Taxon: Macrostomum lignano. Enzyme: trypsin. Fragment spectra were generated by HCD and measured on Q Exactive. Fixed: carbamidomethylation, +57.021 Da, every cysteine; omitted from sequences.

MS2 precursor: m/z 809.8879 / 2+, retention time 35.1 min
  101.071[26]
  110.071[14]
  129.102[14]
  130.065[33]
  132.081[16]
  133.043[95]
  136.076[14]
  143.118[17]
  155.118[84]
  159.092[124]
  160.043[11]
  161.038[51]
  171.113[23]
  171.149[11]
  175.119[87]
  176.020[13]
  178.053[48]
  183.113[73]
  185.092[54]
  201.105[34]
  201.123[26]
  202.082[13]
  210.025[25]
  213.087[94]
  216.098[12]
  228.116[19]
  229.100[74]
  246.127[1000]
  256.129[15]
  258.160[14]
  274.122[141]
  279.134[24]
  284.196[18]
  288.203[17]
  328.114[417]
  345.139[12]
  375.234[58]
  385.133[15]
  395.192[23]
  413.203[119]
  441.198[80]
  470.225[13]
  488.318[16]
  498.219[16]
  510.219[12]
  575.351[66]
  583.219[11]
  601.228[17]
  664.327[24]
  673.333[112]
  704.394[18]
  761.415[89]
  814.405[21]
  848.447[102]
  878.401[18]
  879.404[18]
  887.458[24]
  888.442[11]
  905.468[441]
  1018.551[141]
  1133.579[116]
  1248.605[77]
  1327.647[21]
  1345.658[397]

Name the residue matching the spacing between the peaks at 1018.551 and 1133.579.
The residue matching the gap of 115.028 is aspartate (D), residue mass 115.027.

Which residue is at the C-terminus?
Residue: arginine (R).

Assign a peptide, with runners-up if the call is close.
CLPDDIGSGESISIR
P(correct): 99%

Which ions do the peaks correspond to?
- a1, 133.043
- int IG-CO, 143.118
- int IG, 171.113
- y1, 175.119
- int SI-H2O, 183.113
- int PD-CO, 185.092
- int SI, 201.123
- int GSG, 202.082
- int PD, 213.087
- a2, 246.127
- b2, 274.122
- y2, 288.203
- int PDD, 328.114
- y3, 375.234
- int LPDD, 441.198
- y4, 488.318
- int PDDIG, 498.219
- y5, 575.351
- b5-H2O, 583.219
- b5, 601.228
- y13-H2O^2, 664.327
- y13^2, 673.333
- y6, 704.394
- y7, 761.415
- y8, 848.447
- y9-H2O, 887.458
- y9-NH3, 888.442
- y9, 905.468
- y10, 1018.551
- y11, 1133.579
- y12, 1248.605
- y13-H2O, 1327.647
- y13, 1345.658

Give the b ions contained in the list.
b2 and b5.